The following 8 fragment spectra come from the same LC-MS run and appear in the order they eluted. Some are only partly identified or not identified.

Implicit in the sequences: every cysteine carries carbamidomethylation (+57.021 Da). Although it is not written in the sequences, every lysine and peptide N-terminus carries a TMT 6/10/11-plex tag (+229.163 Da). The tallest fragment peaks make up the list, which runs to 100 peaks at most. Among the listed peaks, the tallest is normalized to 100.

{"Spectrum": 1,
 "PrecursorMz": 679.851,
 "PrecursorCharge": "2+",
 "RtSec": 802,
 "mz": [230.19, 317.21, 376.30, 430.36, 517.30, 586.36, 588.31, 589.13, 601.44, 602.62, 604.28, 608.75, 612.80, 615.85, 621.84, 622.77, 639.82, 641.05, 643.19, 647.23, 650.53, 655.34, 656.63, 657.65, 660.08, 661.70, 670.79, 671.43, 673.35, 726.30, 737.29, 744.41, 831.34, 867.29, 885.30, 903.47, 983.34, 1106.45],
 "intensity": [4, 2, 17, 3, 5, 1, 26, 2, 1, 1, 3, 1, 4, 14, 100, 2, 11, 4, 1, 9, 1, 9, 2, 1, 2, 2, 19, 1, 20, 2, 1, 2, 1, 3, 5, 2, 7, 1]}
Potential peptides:
#1 SLSSS(+79.97)PDK - 0.99
Chemical formula: C49[13C]8H98N11[15N]2O22P
Taxon: Homo sapiens
Observed mass: 1357.687 Da
Residues the ladder does not order: P6-D7
Labelled peaks: 376.30 (y1); 588.31 (y3); 317.21 (b1); 430.36 (b2); 517.30 (b3); 604.28 (b4); 983.34 (b7); 737.29 (y4-H2O); 744.41 (y5-H3PO4); 831.34 (y6-H3PO4); 673.35 (b5-H3PO4); 885.30 (b7-H3PO4); 670.79 (precursor-H2O++); 589.13 (y3 isotope)

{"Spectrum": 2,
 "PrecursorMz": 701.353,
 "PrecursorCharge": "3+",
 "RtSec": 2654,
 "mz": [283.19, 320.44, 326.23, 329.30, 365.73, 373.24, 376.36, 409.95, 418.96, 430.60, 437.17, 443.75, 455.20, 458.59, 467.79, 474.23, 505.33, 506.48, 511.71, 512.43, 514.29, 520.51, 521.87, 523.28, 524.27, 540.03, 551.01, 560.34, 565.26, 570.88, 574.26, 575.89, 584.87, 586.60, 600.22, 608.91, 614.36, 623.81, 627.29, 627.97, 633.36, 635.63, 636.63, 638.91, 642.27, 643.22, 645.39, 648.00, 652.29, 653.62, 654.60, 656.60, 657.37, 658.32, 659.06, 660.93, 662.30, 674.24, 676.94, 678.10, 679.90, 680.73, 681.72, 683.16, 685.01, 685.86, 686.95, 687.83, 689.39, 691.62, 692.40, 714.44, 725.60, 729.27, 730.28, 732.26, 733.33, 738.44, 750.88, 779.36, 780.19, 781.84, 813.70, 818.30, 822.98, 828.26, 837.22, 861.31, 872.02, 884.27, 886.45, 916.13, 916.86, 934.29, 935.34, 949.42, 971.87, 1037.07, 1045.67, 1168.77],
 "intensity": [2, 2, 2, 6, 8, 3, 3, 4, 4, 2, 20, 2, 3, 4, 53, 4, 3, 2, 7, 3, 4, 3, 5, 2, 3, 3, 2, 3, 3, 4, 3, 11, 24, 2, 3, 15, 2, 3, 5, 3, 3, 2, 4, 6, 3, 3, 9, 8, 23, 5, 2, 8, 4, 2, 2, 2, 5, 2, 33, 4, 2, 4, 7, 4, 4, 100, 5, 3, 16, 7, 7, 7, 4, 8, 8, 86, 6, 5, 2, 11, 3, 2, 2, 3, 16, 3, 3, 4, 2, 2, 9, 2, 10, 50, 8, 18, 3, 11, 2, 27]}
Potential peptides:
#1 SLGSASPGPGQPPLSS(+79.97)PTR - 0.90
Chemical formula: C84[13C]4H146N24[15N]O32P
Taxon: Homo sapiens
Observed mass: 2101.037 Da
Residues the ladder does not order: S1-S4, P7-G8, P9-Q11, P12-S16, P17-R19
Labelled peaks: 373.24 (y3); 934.29 (y8); 467.79 (y8++); 608.91 (y11++); 685.86 (y13++); 729.27 (y14++); 574.26 (b4); 645.39 (b5); 732.26 (b6); 886.45 (b8); 1168.77 (b11); 584.87 (b11++); 642.27 (y6-H3PO4); 676.94 (y13-H2O++); 575.89 (b11-H2O++); 733.33 (b6 isotope); 935.34 (y8 isotope)

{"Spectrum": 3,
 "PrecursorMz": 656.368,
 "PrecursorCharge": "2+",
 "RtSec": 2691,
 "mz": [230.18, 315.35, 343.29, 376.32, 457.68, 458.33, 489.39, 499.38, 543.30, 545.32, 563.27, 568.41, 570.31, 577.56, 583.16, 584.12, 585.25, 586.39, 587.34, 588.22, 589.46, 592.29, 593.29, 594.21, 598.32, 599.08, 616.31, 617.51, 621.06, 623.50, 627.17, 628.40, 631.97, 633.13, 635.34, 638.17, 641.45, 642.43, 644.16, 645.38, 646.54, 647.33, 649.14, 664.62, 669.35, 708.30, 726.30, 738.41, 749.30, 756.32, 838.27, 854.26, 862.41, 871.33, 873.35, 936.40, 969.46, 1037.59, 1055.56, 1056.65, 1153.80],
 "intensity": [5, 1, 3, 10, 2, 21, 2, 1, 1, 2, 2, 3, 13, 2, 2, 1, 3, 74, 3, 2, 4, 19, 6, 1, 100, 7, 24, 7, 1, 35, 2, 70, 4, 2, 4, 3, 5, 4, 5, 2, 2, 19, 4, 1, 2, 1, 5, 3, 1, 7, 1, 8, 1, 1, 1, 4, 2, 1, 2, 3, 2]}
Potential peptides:
#1 LDST(+79.97)PLK - 0.95
Chemical formula: C50[13C]8H101N10[15N]2O19P
Taxon: Homo sapiens
Observed mass: 1310.721 Da
Residues the ladder does not order: none
Labelled peaks: 376.32 (y1); 489.39 (y2); 586.39 (y3); 343.29 (b1); 458.33 (b2); 545.32 (b3); 726.30 (b4); 936.40 (b6); 568.41 (y3-H2O); 669.35 (y4-H3PO4); 756.32 (y5-H3PO4); 628.40 (b4-H3PO4); 647.33 (precursor-H2O++); 587.34 (y3 isotope)

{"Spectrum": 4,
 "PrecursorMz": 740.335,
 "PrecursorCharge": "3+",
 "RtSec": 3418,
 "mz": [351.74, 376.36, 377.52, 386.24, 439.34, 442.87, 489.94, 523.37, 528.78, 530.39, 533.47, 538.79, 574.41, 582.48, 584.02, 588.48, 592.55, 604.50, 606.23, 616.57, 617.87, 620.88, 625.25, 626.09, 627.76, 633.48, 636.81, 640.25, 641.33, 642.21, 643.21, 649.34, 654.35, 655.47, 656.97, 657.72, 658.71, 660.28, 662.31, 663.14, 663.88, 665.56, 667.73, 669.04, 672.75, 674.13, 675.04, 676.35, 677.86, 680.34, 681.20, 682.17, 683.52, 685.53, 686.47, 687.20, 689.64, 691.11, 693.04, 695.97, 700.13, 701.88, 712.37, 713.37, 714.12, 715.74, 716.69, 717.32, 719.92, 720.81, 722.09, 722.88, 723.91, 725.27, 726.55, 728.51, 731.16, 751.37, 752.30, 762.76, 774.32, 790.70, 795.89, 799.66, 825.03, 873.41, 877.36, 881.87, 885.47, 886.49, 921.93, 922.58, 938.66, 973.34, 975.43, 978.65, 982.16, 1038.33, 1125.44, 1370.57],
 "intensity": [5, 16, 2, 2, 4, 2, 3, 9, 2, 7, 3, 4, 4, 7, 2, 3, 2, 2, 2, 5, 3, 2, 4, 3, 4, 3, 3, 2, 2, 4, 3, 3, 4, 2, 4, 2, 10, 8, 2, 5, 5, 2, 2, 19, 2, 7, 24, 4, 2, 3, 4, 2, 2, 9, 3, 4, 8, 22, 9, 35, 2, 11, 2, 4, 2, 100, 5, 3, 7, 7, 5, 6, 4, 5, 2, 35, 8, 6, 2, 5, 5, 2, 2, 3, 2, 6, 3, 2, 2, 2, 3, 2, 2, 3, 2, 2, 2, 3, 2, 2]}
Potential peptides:
#1 VQM(+15.99)TS(+79.97)PSSTGS(+79.97)PMFK - 0.60
#2 VQM(+15.99)TS(+79.97)PSST(+79.97)GSPMFK - 0.15
#3 VQM(+15.99)T(+79.97)SPSSTGS(+79.97)PMFK - 0.10
These differ only in where the modification sits.
Taxon: Homo sapiens
Observed mass: 2217.983 Da
Labelled peaks (top candidate): 376.36 (y1); 523.37 (y2); 654.35 (y3); 751.37 (y4); 538.79 (y7++); 582.48 (y8++); 881.87 (y13++); 978.65 (y7-H3PO4); 1370.57 (b11-H3PO4); 685.53 (b11-H3PO4++); 377.52 (y1 isotope); 655.47 (y3 isotope); 752.30 (y4 isotope)

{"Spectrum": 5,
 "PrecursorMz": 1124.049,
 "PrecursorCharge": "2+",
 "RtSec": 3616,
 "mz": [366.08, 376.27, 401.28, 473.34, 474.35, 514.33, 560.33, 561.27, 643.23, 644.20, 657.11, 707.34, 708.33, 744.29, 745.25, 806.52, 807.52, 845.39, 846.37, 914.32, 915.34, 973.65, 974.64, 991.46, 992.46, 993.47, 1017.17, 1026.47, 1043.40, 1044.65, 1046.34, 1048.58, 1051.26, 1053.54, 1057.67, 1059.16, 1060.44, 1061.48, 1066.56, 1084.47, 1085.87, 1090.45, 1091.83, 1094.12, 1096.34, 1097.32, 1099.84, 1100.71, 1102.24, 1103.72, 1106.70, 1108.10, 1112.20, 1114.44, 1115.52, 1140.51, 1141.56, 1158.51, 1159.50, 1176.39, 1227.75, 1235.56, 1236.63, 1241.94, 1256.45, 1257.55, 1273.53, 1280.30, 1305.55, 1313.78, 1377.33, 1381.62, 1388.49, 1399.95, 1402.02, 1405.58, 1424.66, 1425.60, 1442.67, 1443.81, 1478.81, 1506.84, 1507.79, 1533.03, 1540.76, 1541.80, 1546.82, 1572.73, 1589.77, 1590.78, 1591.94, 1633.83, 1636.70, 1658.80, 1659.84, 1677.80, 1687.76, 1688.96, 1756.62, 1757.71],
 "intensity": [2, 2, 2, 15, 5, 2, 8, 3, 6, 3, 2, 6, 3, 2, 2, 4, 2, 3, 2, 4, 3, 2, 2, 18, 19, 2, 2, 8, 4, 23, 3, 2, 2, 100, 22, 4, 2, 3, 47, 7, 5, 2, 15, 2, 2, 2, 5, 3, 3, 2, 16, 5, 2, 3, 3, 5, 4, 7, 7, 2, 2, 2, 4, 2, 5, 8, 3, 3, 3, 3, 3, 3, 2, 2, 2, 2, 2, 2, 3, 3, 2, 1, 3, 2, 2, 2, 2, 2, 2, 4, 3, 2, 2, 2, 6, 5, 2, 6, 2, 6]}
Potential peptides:
#1 GNIETTS(+79.97)EDGQVFSPK - 0.80
#2 GNIETT(+79.97)SEDGQVFSPK - 0.15
These differ only in where the modification sits.
Taxon: Homo sapiens
Observed mass: 2246.083 Da
Labelled peaks (top candidate): 376.27 (y1); 473.34 (y2); 560.33 (y3); 707.34 (y4); 806.52 (y5); 991.46 (y7); 1106.70 (y8); 1235.56 (y9); 514.33 (b3); 643.23 (b4); 744.29 (b5); 845.39 (b6); 1256.45 (b9); 1540.76 (b12); 1405.58 (y11-H3PO4); 1506.84 (y12-H3PO4); 914.32 (b7-H3PO4); 1043.40 (b8-H3PO4); 1158.51 (b9-H3PO4); 1424.66 (b11-NH3); 1442.67 (b12-H3PO4); 1589.77 (b13-H3PO4); 1757.71 (b14-NH3); 474.35 (y2 isotope); 561.27 (y3 isotope); 644.20 (b4 isotope); 708.33 (y4 isotope); 807.52 (y5 isotope); 846.37 (b6 isotope); 915.34 (b7-H3PO4 isotope); 1425.60 (b11-NH3 isotope); 1541.80 (b12 isotope)

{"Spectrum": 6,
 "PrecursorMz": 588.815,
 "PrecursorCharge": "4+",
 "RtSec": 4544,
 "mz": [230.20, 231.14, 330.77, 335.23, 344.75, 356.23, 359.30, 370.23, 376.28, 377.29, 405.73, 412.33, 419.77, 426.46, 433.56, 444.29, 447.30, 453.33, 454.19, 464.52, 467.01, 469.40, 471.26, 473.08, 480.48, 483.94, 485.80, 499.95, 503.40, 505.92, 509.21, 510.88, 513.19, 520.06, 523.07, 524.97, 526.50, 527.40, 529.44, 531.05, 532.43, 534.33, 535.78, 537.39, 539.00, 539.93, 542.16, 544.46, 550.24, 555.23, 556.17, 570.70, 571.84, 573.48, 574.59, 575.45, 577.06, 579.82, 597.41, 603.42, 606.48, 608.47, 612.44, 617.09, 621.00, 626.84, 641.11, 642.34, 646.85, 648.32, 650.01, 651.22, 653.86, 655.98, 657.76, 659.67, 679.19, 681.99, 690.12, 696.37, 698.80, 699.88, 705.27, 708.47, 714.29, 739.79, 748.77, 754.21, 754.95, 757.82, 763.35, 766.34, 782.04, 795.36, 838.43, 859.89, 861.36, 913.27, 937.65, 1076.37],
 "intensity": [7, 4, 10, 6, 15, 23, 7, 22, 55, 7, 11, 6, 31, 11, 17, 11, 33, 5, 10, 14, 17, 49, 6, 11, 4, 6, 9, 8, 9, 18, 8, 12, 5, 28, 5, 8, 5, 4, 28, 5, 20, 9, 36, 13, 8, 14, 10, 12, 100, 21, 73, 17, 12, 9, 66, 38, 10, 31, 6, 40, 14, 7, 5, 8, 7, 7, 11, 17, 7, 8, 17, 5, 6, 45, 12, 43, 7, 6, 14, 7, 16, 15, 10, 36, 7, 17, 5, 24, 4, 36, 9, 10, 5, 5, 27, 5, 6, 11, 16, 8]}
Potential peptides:
#1 VVVDPVVTEQPSTSS(+79.97)AAK - 0.45
#2 VVVDPVVTEQPSTS(+79.97)SAAK - 0.30
#3 VVVDPVVTEQPS(+79.97)TSSAAK - 0.10
#4 VVVDPVVTEQPST(+79.97)SSAAK - 0.10
These differ only in where the modification sits.
Taxon: Homo sapiens
Observed mass: 2351.231 Da
Labelled peaks (top candidate): 376.28 (y1); 447.30 (y2); 529.44 (y8++); 657.76 (y10++); 708.47 (y11++); 757.82 (y12++); 642.34 (b4); 838.43 (b6); 937.65 (b7); 648.32 (b10++); 359.30 (y1-NH3); 544.46 (y9-H3PO4++); 377.29 (y1 isotope)

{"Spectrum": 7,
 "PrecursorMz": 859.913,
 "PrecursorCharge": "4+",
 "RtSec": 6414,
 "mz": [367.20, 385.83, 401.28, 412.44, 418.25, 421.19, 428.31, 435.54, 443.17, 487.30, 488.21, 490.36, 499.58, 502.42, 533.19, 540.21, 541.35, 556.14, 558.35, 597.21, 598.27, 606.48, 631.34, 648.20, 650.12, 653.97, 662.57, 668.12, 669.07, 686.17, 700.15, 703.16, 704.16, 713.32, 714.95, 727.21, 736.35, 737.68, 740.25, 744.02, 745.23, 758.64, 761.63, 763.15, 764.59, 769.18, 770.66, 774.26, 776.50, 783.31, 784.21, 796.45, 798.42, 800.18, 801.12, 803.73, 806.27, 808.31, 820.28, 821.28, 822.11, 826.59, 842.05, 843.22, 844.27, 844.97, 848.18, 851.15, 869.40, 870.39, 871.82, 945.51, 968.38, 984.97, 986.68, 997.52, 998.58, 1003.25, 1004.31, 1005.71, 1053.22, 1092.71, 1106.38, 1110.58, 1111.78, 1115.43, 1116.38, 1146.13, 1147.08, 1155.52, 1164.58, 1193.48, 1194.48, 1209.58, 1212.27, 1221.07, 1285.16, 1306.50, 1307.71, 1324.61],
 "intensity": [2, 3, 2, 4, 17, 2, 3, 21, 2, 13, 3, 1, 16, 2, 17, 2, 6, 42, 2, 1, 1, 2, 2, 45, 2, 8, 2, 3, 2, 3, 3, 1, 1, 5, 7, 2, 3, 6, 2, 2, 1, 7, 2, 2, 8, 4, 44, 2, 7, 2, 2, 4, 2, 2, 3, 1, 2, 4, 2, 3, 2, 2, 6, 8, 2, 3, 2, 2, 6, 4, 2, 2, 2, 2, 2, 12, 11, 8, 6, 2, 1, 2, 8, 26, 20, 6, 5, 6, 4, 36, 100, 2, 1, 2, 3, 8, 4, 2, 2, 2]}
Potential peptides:
#1 VVLGDGVQLPPGDYSTT(+79.97)PGGTLFSTT(+79.97)PGGTR - 0.45
#2 VVLGDGVQLPPGDYS(+79.97)TTPGGTLFSTT(+79.97)PGGTR - 0.25
#3 VVLGDGVQLPPGDYST(+79.97)TPGGTLFSTT(+79.97)PGGTR - 0.15
#4 other - 0.15
These differ only in where the modification sits.
Taxon: Homo sapiens
Observed mass: 3435.623 Da
Labelled peaks (top candidate): 487.30 (y5); 668.12 (y6); 769.18 (y7); 1003.25 (y9); 428.31 (b2); 541.35 (b3); 713.32 (b5); 770.66 (b6); 869.40 (b7); 435.54 (b7++); 997.52 (b8); 499.58 (b8++); 556.14 (b9++); 1110.58 (b9 or b20++); 488.21 (y5 isotope); 669.07 (y6 isotope); 870.39 (b7 isotope); 1004.31 (y9 isotope)

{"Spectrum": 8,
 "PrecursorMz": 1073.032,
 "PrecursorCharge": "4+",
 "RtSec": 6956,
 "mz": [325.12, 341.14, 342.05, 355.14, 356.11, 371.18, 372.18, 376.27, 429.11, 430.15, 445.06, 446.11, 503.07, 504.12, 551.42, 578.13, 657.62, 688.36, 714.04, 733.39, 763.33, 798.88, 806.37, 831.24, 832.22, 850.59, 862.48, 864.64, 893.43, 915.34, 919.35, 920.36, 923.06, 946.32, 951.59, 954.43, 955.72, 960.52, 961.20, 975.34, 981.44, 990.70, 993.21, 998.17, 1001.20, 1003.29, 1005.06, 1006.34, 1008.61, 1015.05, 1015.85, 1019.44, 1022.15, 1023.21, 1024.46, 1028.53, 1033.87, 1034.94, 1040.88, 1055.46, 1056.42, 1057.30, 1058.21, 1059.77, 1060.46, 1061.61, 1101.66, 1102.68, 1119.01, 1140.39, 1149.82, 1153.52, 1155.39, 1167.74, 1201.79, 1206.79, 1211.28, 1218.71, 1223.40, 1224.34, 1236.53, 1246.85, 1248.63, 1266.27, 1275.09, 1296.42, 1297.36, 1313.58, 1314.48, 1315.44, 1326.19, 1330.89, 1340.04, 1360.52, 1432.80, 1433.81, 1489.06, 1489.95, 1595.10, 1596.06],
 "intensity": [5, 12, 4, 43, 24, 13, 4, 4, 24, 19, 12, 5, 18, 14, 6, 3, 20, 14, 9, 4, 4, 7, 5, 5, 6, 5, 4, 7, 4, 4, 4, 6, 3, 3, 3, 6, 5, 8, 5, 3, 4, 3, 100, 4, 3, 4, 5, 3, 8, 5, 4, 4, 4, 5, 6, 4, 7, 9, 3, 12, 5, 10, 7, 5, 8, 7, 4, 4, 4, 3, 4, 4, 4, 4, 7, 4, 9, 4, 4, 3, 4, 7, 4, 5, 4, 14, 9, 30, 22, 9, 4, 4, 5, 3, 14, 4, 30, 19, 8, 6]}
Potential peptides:
#1 YTLENKEEGSLS(+79.97)DTEADAVSGQLPDPTTNPSAGK - 0.35
#2 YTLENKEEGS(+79.97)LSDTEADAVSGQLPDPTTNPSAGK - 0.30
#3 YTLENKEEGSLSDT(+79.97)EADAVSGQLPDPTTNPSAGK - 0.15
#4 Y(+79.97)TLENKEEGSLSDTEADAVSGQLPDPTTNPSAGK - 0.10
These differ only in where the modification sits.
Taxon: Homo sapiens
Observed mass: 4288.099 Da
Labelled peaks (top candidate): 376.27 (y1); 688.36 (y5); 503.07 (y8++); 1101.66 (y9); 1313.58 (y11); 657.62 (y11++); 714.04 (y12++); 1211.28 (b17++); 1489.06 (b23++); 1595.10 (b25++); 1314.48 (y11 isotope)

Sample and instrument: The material is from Homo sapiens. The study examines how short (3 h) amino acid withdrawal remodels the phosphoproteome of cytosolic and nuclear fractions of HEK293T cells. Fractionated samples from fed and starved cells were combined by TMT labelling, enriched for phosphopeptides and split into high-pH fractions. Conditions of this sample: strain: HEK293T; material: cells; extract: phosphopeptide enrichment (Fe-NTA); fraction: 5. Digestion of the proteins employed trypsin. Fragmentation was carried out by CID, with Orbitrap Fusion Lumos as the instrument. Low-resolution MS/MS; allow 0.5 m/z on fragment masses.